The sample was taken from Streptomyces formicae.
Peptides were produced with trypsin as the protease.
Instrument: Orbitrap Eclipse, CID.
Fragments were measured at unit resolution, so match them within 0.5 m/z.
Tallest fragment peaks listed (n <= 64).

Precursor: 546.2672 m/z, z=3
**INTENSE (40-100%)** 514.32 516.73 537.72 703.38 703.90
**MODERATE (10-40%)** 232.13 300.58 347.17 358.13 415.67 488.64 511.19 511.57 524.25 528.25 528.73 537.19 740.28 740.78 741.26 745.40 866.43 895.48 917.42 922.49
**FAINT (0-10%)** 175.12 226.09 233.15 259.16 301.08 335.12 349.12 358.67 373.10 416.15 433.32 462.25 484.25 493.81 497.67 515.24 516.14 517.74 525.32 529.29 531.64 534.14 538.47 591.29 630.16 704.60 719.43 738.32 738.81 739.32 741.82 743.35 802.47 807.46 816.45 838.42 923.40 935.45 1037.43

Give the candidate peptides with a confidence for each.
[+304.2071]-QASTDDDRPDGR (almost certain, 99%)

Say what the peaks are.
175.12 (y1+), 232.13 (y2+), 300.58 (y5++), 347.17 (y3+), 358.13 (y6++), 415.67 (y7++), 433.32 (b1+), 591.29 (b3+), 703.38 (b10++), 807.46 (b5+), 922.49 (b6+), 923.40 (b6+ isotope), 1037.43 (b7+)